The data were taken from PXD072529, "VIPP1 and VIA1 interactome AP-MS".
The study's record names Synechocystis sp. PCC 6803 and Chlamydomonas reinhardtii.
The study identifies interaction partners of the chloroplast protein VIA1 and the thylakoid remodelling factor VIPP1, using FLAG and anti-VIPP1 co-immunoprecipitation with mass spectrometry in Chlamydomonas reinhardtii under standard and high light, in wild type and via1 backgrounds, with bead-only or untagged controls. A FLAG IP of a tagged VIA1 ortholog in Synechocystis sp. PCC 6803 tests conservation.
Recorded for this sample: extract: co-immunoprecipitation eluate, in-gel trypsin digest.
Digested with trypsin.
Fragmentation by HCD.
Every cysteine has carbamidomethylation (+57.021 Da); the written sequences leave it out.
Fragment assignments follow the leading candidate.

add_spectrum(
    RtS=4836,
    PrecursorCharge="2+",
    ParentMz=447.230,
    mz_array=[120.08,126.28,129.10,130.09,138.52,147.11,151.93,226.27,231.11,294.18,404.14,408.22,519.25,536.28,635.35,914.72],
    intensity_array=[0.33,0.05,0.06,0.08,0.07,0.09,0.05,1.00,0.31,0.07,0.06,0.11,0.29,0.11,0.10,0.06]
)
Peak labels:
mz,ion
120.08,imm(F)
231.11,a2
519.25,y4-NH3
536.28,y4
408.22,y3
635.35,y5
147.11,y1
130.09,y1-NH3
294.18,y2
129.10,y1-H2O
Best match: [-17.0265]-QFVQNFK
Posterior probability: 0.99
Lower-ranked matches: none found
Modifications: cyclisation to pyroglutamate on the N-terminus | Formula: C43H60N10O11 | Calculated mass: 892.4443 Da | Explained intensity: 54% | Backbone bonds with an ion: 5 of 6 | Taxon: Chlamydomonas reinhardtii